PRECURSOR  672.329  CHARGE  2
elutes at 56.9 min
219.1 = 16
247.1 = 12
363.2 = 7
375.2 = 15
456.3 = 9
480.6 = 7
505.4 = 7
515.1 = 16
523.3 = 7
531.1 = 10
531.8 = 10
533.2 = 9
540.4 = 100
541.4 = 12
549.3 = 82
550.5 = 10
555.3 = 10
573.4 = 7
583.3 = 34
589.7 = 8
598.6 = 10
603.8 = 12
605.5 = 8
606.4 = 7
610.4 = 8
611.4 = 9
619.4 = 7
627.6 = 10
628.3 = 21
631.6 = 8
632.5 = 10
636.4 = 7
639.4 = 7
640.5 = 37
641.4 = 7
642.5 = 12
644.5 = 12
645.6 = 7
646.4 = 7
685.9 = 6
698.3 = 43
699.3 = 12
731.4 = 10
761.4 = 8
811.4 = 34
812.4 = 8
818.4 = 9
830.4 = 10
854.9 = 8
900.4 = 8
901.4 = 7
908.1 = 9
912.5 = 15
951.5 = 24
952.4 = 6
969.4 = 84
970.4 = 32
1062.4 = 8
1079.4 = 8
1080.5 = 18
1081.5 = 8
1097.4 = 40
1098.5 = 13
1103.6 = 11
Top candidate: FVQGTIDGYESK
Estimated confidence: 0.99
Neutral mass: 1342.643 Da
Cleavage: one end was not made by the enzyme
Peak assignments: {"219.1": "a2", "247.1": "b2", "363.2": "y3", "375.2": "b3", "505.4": "a5", "533.2": "b5", "540.4": "y10-H2O++", "549.3": "y10++", "583.3": "y5", "628.3": "b6-H2O", "698.3": "y6", "699.3": "y6 isotope", "761.4": "b7", "811.4": "y7", "812.4": "y7 isotope", "818.4": "b8", "912.5": "y8", "951.5": "y9-H2O", "969.4": "y9", "970.4": "y9 isotope", "1080.5": "y10-NH3", "1081.5": "y10-NH3 isotope", "1097.4": "y10", "1098.5": "y10 isotope"}

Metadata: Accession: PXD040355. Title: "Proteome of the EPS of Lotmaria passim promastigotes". Recorded for this sample: organism: Lotmaria passim; material: extracellular polymeric substances with extracellular vesicles from promastigotes; time: late-log phase; extract: 100,000 x g ultracentrifugation pellet, in-gel trypsin digest. The sample was digested using trypsin. Spectra were recorded on LTQ Orbitrap Velos using CID fragmentation. Fragment m/z values are accurate only to about 0.5.